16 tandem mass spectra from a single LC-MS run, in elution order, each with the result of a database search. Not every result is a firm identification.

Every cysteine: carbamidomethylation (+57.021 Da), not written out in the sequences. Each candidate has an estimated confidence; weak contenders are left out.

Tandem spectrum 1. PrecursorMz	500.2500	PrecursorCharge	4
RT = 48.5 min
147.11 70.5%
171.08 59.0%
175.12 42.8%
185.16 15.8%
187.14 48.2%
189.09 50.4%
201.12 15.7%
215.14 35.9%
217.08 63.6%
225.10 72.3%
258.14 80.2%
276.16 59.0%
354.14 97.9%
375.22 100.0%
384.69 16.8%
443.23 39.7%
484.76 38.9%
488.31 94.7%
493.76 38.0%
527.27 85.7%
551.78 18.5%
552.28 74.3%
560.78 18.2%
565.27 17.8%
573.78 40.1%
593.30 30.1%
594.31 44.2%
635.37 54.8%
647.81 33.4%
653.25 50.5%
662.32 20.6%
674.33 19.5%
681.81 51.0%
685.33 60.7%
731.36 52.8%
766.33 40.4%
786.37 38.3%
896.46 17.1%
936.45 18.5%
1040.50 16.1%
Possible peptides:
#1 TDPSKHQHGITCFLVEK selected as M+1, 75%
#2 TDPSKHQ[+0.9840]HGITCFLVEK, 10%
The 1 Da shift has two readings: isotope or deamidation.
Fragment matches for the first candidate: 147.11 [y1]; 189.09 [a2]; 217.08 [b2]; 258.14 [y2-H2O]; 276.16 [y2]; 375.22 [y3]; 488.31 [y4]; 594.31 [y15+++]; 635.37 [y5]; 681.81 [b12++]; 896.46 [y7]

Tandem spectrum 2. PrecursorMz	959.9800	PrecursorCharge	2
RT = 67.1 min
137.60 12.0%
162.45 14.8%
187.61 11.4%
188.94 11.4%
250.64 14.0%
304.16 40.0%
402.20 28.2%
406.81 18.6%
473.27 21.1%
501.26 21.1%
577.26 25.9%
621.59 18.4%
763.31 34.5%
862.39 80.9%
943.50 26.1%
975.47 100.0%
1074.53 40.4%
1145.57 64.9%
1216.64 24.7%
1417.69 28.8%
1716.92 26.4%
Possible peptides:
#1 TGKDVSNAAVIVADSADER selected as M+1, 99%
Fragment matches: 304.16 [y2]; 402.20 [b4]; 473.27 [a5]; 501.26 [b5]; 577.26 [y5]; 763.31 [y7]; 862.39 [y8]; 943.50 [b10]; 975.47 [y9]; 1074.53 [y10]; 1145.57 [y11]; 1216.64 [y12]; 1417.69 [y14]

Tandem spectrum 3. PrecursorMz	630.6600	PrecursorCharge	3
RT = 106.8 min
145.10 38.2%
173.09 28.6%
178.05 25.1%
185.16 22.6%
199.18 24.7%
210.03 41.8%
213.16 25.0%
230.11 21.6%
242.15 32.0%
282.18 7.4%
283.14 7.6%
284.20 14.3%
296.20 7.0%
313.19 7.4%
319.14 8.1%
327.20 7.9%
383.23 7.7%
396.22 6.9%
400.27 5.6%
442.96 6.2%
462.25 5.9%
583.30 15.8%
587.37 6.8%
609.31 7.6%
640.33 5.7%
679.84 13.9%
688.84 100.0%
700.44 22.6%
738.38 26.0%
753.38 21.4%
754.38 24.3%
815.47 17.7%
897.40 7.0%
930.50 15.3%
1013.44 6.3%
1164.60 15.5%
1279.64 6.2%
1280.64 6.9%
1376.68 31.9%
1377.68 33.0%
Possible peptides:
#1 TAGALVPDSFDDLGNKIR selected as M+1, 99%
Fragment matches: 145.10 [a2]; 173.09 [b2]; 185.16 [LV-CO internal]; 213.16 [LV internal]; 230.11 [b3]; 242.15 [GAL internal]; 283.14 [b4-H2O]; 284.20 [ALV internal]; 313.19 [AGAL internal]; 396.22 [b5-H2O]; 679.84 [y12-H2O++]; 688.84 [y12++]; 700.44 [y6]; 738.38 [y13++]; 815.47 [y7]; 930.50 [y8]; 1164.60 [y10]; 1376.68 [y12]; 1377.68 [y12 13C]

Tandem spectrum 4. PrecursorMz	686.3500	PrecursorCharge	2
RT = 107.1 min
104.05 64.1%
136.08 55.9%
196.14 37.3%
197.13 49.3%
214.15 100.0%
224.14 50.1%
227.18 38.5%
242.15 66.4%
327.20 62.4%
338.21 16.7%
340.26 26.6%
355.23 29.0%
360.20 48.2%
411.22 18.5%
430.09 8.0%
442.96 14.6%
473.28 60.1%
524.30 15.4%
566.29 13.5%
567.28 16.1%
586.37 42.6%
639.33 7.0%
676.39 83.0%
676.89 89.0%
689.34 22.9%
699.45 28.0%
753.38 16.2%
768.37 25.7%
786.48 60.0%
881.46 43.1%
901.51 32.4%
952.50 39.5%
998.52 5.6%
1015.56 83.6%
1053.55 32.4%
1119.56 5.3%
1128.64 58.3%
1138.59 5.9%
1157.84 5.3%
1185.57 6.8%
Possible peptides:
#1 VSMTALEDITYK selected as M+1, 99%
Fragment matches: 104.05 [imm M]; 136.08 [imm Y]; 411.22 [y3]; 524.30 [y4]; 639.33 [y5]; 768.37 [y6]; 881.46 [y7]; 952.50 [y8]; 1053.55 [y9]

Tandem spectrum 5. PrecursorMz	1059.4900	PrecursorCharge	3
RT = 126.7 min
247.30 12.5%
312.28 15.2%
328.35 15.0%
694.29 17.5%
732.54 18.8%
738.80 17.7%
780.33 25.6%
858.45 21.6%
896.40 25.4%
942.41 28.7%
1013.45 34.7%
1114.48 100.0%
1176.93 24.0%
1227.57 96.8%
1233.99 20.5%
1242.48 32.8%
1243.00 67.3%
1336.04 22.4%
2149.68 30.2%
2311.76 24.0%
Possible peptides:
#1 STSSFSNQKYEGAGDYLIITADFSSETEK selected as M+1, 55%
#2 other, 45%
Fragment matches: 780.33 [b15++]; 942.41 [y8]; 1013.45 [y9]; 1114.48 [y10]; 1227.57 [y11]

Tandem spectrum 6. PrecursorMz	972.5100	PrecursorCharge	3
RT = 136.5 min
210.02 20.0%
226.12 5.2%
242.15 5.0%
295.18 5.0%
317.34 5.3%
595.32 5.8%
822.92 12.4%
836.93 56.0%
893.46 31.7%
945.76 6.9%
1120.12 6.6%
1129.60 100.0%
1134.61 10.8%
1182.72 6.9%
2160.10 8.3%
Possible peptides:
#1 GAGDRPIEDVVIANAGHIPVENPFTVAR selected as M+1, 60%
#2 other, 40%
Fragment matches: 836.93 [b17++]; 893.46 [b18++]; 1129.60 [y10]

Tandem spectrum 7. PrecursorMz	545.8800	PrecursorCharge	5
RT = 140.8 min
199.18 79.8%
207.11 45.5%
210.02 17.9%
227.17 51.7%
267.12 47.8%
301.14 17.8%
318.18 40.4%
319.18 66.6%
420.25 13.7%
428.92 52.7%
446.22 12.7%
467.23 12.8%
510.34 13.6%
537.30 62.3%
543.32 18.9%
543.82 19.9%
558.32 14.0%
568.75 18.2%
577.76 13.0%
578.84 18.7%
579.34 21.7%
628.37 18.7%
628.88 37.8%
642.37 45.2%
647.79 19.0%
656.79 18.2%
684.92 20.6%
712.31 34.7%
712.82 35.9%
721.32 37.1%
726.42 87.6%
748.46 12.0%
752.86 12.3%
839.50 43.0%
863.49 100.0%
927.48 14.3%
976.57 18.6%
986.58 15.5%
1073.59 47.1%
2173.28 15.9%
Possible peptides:
#1 KWMPNADHSSWTPLSFISEHLLK selected as M+1, 90%
Fragment matches: 420.25 [y7++]; 446.22 [b3]; 467.23 [ISEH internal]; 510.34 [y4]; 537.30 [y9++]; 568.75 [b10-H2O++]; 577.76 [b10++]; 642.37 [y11++]; 712.31 [b12-H2O++]; 712.82 [b12-NH3++]; 721.32 [b12++]; 726.42 [y6]; 839.50 [y7]; 986.58 [y8]; 1073.59 [y9]

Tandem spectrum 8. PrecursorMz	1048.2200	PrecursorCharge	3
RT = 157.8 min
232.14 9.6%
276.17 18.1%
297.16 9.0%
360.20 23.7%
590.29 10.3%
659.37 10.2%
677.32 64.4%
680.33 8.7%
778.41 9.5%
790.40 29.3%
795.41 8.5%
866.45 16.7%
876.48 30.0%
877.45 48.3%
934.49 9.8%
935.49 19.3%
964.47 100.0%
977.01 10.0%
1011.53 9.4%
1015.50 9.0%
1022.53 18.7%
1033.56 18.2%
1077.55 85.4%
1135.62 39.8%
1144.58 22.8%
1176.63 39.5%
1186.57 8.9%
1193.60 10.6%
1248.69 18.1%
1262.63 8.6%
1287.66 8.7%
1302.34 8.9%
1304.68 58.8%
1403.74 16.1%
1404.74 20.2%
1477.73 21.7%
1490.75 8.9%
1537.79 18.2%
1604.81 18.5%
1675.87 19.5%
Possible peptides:
#1 LRANPENAVGILSMANSVQVLSSLSTEQGR selected as M+1, 98%
Fragment matches: 232.14 [y2]; 360.20 [y3]; 590.29 [y5]; 659.37 [b13-H2O++]; 677.32 [y6]; 790.40 [y7]; 795.41 [b7]; 866.45 [b8]; 877.45 [y8]; 964.47 [y9]; 1022.53 [b10]; 1077.55 [y10]; 1135.62 [b11]; 1176.63 [y11]; 1248.69 [b12]; 1287.66 [y12-NH3]; 1304.68 [y12]; 1403.74 [y13]; 1404.74 [y13 13C]; 1490.75 [y14]; 1537.79 [b15]; 1604.81 [y15]; 1675.87 [y16]

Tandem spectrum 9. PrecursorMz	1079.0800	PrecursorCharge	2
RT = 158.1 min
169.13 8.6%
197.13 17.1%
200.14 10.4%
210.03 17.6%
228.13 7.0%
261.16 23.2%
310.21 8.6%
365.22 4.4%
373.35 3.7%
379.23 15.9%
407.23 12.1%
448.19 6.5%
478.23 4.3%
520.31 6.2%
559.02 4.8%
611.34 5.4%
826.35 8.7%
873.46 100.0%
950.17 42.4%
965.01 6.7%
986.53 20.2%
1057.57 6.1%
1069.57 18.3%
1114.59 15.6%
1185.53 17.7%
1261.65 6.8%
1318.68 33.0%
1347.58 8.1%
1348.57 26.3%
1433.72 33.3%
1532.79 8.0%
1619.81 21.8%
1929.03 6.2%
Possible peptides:
#1 QVPVLSVDGFQIPQSMAIAR selected as M+1, 90%
Fragment matches: 169.13 [VP-CO internal]; 197.13 [VP internal]; 200.14 [a2]; 228.13 [b2]; 310.21 [PVL internal]; 407.23 [b4-NH3]; 520.31 [b5-NH3]; 873.46 [y8]; 965.01 [y18++]; 986.53 [y9]; 1069.57 [parent-H2O++]; 1114.59 [y10]; 1261.65 [y11]; 1318.68 [y12]; 1433.72 [y13]; 1532.79 [y14]; 1619.81 [y15]; 1929.03 [y18]

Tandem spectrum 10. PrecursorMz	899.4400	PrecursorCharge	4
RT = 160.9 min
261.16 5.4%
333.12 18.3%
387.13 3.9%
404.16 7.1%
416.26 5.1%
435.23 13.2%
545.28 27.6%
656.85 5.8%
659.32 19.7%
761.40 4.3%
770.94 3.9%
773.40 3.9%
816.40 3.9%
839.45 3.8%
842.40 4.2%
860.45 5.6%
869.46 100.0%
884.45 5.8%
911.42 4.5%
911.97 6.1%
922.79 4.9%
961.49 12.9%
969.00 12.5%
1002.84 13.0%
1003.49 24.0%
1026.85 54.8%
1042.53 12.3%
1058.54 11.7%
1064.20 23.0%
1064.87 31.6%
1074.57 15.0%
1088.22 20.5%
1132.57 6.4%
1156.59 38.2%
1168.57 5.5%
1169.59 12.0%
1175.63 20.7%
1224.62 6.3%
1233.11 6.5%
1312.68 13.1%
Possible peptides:
#1 SNMALAEIDALSGYRFDAEQVHTLTSIEDLQR selected as M+1, 85%
#2 other, 15%
Fragment matches: 333.12 [b3]; 387.13 [b4-NH3]; 404.16 [b4]; 416.26 [y3]; 656.85 [y11++]; 761.40 [y13-H2O++]; 773.40 [y6]; 860.45 [y7]; 961.49 [y8]; 1002.84 [y26+++]; 1064.20 [y28+++]; 1074.57 [y9]; 1169.59 [y31+++]; 1175.63 [y10]; 1233.11 [y21++]; 1312.68 [y11]

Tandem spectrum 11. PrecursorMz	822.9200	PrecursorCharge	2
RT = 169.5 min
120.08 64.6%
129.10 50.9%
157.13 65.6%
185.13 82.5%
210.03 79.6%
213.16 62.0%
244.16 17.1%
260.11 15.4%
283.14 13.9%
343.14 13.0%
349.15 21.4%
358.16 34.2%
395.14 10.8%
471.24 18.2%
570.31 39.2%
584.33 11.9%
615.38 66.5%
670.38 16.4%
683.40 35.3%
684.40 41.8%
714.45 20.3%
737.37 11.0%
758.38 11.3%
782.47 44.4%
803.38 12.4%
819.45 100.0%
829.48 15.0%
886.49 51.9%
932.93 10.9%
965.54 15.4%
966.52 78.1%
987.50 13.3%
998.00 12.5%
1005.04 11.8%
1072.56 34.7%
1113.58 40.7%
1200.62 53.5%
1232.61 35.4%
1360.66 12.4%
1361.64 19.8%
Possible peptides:
#1 AIVCSFFPWVVYR selected as M+1, 99%
Fragment matches: 120.08 [imm F]; 157.13 [a2]; 185.13 [b2]; 395.14 [CSF internal]; 819.45 [y6]; 966.52 [y7]; 1113.58 [y8]; 1200.62 [y9]; 1360.66 [y10]

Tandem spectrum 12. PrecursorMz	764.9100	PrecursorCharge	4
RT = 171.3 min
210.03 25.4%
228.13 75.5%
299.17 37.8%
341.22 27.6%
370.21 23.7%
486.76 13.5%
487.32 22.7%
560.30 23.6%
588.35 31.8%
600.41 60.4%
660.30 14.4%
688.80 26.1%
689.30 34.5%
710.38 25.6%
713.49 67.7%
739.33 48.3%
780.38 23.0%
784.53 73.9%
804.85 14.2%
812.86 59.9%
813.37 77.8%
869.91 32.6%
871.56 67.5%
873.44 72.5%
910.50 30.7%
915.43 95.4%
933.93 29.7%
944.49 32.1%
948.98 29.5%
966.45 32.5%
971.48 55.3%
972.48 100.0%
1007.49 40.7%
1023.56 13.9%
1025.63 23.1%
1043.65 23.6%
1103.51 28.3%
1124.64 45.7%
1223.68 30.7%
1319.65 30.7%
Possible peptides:
#1 NLAALEDAKHCQVFSSGLAATSAIINLLK selected as M+1, 70%
#2 NLAALEDAKHCQ[+0.9840]VFSSGLAATSAIINLLK, 20%
The 1 Da shift has two readings: isotope or deamidation.
Fragment matches for the first candidate: 228.13 [b2]; 299.17 [b3]; 341.22 [IIN internal]; 370.21 [b4]; 487.32 [y4]; 600.41 [y5]; 713.49 [y6]; 780.38 [b8-H2O]; 784.53 [y7]; 871.56 [y8]; 971.48 [b18++]; 1025.63 [y10-H2O]; 1043.65 [y10]

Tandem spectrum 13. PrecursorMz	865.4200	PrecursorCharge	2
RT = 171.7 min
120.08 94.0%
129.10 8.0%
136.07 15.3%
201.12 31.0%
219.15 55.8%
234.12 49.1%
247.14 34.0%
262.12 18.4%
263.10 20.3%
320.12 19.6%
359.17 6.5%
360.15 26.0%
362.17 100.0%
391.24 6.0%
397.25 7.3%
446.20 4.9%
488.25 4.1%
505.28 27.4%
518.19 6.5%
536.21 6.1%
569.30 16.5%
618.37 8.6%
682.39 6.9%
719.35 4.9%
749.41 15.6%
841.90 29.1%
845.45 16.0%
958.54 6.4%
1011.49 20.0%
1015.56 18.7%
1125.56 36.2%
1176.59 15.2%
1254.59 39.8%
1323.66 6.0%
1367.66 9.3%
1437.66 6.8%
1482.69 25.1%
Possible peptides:
#1 VFDIENFDMINMIK selected as M+1, 99%
Fragment matches: 120.08 [imm F]; 129.10 [y1-H2O]; 219.15 [a2]; 234.12 [NF-CO internal]; 247.14 [b2]; 262.12 [NF internal]; 263.10 [FD internal]; 359.17 [MIN internal]; 362.17 [b3]; 391.24 [y3]; 488.25 [y4-NH3]; 505.28 [y4]; 618.37 [y5]; 749.41 [y6]; 1011.49 [y8]; 1125.56 [y9]; 1254.59 [y10]; 1367.66 [y11]; 1482.69 [y12]

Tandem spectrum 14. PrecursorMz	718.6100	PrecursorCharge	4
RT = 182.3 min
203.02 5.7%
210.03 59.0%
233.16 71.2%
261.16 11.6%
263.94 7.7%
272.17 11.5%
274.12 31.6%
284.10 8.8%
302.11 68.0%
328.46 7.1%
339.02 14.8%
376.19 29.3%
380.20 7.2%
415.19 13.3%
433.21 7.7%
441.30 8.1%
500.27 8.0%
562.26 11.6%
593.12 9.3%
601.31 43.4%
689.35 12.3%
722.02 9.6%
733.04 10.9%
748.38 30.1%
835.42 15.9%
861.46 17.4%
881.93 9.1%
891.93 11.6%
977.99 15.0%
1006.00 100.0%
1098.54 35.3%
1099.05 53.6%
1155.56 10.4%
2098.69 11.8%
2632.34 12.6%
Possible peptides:
#1 FIDWLWGGLNYQ[+0.9840]IEHHLFPTMPR, 70%
#2 FIDWLWGGLNYQIEHHLFPTMPR selected as M+1, 10%
#3 FIDWLWGGLN[+0.9840]YQIEHHLFPTMPR, 10%
Fragment matches for the first candidate: 233.16 [a2]; 261.16 [b2]; 272.17 [y2]; 274.12 [DW-CO internal]; 302.11 [DW internal]; 376.19 [b3]; 415.19 [IDW internal]; 562.26 [b4]; 601.31 [y5]; 689.35 [y11++]; 733.04 [y18+++]; 748.38 [y6]; 835.42 [y13++]; 861.46 [y7]; 1006.00 [y17++]; 1099.05 [y18++]; 1155.56 [y19++]

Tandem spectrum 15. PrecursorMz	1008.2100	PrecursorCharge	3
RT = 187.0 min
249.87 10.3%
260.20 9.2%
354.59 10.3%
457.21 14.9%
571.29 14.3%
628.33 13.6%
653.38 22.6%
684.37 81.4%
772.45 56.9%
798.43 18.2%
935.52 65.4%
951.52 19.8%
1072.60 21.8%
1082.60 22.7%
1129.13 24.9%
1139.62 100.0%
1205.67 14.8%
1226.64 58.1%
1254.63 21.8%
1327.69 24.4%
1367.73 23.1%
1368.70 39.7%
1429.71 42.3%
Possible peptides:
#1 DAEKIQILNDNIILTTSGFYGDVLQLK selected as M+1, 85%
#2 other, 15%
Fragment matches: 260.20 [y2]; 457.21 [LNDN internal]; 684.37 [b12++]; 772.45 [y7]; 798.43 [b7]; 935.52 [y8]; 1082.60 [y9]; 1139.62 [y10]; 1226.64 [y11]; 1254.63 [b11]; 1327.69 [y12]; 1367.73 [b12]

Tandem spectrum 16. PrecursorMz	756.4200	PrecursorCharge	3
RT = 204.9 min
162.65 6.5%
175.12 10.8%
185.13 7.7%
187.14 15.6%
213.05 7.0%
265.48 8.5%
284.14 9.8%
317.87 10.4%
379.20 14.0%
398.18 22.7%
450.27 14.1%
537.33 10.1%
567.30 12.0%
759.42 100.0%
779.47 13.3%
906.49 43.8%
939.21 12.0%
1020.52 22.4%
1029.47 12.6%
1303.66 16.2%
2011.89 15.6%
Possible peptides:
#1 EPIGVVALIAPWNFPTAMIAR selected as M+1, 90%
Fragment matches: 175.12 [y1]; 379.20 [b4-H2O]; 398.18 [PWN internal]; 759.42 [y7]; 779.47 [b8]; 906.49 [y8]; 1020.52 [y9]; 1303.66 [y11]

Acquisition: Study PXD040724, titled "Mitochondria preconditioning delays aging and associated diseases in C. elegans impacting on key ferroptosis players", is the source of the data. The sample was prepared from Caenorhabditis elegans. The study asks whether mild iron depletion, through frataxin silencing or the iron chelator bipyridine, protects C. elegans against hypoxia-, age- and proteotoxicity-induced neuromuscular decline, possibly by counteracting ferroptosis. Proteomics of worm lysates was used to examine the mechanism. Conditions of this sample: material: whole worms; extract: tryptic digest of worm lysate. Proteins were digested with trypsin. These spectra were measured on Q Exactive.